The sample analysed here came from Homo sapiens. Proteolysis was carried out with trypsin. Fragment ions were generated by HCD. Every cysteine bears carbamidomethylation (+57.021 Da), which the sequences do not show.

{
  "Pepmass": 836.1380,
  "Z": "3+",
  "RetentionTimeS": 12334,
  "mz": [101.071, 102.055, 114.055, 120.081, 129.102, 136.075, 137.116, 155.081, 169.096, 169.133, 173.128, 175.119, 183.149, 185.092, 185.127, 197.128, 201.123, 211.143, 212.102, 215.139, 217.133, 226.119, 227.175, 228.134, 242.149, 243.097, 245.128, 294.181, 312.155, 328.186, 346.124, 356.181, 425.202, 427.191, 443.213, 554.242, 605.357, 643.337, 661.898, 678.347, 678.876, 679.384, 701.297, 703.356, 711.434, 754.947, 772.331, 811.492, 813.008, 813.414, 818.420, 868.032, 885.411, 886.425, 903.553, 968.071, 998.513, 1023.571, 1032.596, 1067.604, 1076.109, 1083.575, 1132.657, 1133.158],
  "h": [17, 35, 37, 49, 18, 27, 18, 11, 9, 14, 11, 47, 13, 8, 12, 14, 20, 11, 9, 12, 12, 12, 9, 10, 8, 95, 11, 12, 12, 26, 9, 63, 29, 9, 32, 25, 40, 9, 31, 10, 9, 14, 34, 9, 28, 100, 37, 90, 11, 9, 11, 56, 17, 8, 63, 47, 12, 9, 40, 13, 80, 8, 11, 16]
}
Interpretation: (ac)-AELSEEALLSVLPTIRVPKAGDR
Confidence: 99%
PTMs: acetylation on the N-terminus | Calculated mass: 2505.3803 Da | Cleavages seen: 13 of 22 | Organism: Homo sapiens | Residues the ladder does not order: P13-D22
Fragment ions: 175.119 is y1, 605.357 is y11(2+), 661.898 is y12(2+), 711.434 is y13(2+), 754.947 is y14(2+), 811.492 is y15(2+), 868.032 is y16(2+), 903.553 is y17(2+), 968.071 is y18(2+), 1032.596 is y19(2+), 1076.109 is y20(2+), 1132.657 is y21(2+), 114.055 is b1, 243.097 is b2, 356.181 is b3, 443.213 is b4, 701.297 is b6, 772.331 is b7, 885.411 is b8, 998.513 is b9, 1067.604 is y20-NH3(2+), 425.202 is b4-H2O, 554.242 is b5-H2O, 328.186 is a3, 169.133 is int. VP-CO, 173.128 is int. LS-CO, 183.149 is int. LP-CO, 185.127 is int. AL, 197.128 is int. VP, 201.123 is int. LS, 211.143 is int. LP, 215.139 is int. TI, 227.175 is int. LL, 346.124 is int. SEE, 102.055 is imm E, 1133.158 is y21(2+)+i